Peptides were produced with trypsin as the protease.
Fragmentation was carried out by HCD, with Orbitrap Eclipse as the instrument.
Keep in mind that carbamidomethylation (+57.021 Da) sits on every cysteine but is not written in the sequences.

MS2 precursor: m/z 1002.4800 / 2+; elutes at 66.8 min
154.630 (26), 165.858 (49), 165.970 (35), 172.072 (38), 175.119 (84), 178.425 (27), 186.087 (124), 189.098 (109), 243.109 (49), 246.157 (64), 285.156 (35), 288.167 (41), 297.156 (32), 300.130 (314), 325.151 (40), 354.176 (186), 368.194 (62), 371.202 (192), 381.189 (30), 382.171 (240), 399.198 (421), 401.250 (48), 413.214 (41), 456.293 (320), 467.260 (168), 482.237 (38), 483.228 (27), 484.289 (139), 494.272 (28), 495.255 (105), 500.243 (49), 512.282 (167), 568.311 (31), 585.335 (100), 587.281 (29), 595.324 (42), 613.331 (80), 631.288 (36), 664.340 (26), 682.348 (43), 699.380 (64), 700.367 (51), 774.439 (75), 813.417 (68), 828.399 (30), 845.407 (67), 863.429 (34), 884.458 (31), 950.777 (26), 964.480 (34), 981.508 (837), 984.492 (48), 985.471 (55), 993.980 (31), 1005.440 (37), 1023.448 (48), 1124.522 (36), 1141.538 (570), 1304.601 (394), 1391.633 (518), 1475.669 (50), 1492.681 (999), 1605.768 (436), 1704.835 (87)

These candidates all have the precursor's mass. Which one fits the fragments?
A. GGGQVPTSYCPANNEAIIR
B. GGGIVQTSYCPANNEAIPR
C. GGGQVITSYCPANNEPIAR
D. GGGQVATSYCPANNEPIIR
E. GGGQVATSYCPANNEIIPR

Candidate C.

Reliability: 99%
Peak annotations:
1492.681	y13
981.508	y9
1141.538	y10
1391.633	y12
1605.768	y14
399.198	b5
1304.601	y11
456.293	y4
300.130	b4
382.171	b5-NH3
371.202	a5
512.282	b6
484.289	a6
186.087	internal-GQ
495.255	b6-NH3
585.335	y5
1704.835	y15
175.119	y1
613.331	b7
813.417	y7
845.407	b9-H2O
246.157	y2
699.380	y6
700.367	b8
1475.669	y13-NH3
243.109	internal-GGQ
1023.448	b10
682.348	b8-H2O
595.324	b7-H2O
172.072	b3
1005.440	b10-H2O
1124.522	y10-NH3
285.156	internal-GQV
863.429	b9
964.480	y9-NH3
884.458	y8
993.980	precursor-NH3++
568.311	y5-NH3
381.189	b5-H2O
494.272	b6-H2O